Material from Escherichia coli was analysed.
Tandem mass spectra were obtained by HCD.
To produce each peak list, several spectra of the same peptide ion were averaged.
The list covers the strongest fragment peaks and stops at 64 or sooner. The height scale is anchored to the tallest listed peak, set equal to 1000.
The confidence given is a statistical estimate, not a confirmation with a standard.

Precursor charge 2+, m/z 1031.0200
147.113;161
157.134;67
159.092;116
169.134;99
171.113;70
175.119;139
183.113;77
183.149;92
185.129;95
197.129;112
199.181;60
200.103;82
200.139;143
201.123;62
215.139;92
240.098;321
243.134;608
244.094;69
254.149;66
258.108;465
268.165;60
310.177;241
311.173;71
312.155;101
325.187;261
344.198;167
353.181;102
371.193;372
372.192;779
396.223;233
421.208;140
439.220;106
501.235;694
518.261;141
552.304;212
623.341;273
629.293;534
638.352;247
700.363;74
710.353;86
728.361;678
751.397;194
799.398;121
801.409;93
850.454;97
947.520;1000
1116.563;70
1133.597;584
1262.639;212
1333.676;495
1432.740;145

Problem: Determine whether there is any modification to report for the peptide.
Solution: Yes. On the peptide: cyclisation to pyroglutamate on Q1.

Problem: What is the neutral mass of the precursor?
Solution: 2060.025 Da. Working: subtract the proton mass 1.00728 from the m/z, then multiply by 2.

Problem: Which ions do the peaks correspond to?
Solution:
ion	m/z
y1	147.11
y2	310.18
y3	439.22
y4	552.30
y5	623.34
y6	751.40
y8	947.52
y9	1133.60
y10	1262.64
y11	1333.68
y12	1432.74
b3	372.19
b4	501.24
b5	629.29
b6	728.36
b7	799.40
y3-H2O	421.21
y9-NH3	1116.56
b6-H2O	710.35
a3	344.20
a6	700.36
internal AL-CO	157.13
internal PV-CO	169.13
internal VA	171.11
internal AL	185.13
internal PV	197.13
internal QA	200.10
internal LE-CO	215.14
internal EQ-H2O	240.10
internal LE	243.13
internal EQ	258.11
internal PVQ	325.19
internal LEQ-H2O	353.18
internal LEQ	371.19
internal PVQA	396.22
internal FLEQ	518.26
internal PVQALE	638.35
imm W	159.09

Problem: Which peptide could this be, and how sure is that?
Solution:
#1 Q[Gln->pyro-Glu]FLEQVAEWPVQALEYK, secure

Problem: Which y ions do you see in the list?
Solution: y1, y2, y3, y4, y5, y6, y8, y9, y10, y11 and y12.

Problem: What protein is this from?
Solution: Glutarate 2-hydroxylase (glaH, P76621), residues 44 to 60.

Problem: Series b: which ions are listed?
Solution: b3, b4, b5, b6 and b7.

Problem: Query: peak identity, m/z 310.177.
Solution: m/z 310.177 = y2; the last 2 residues (YK), charge 1+.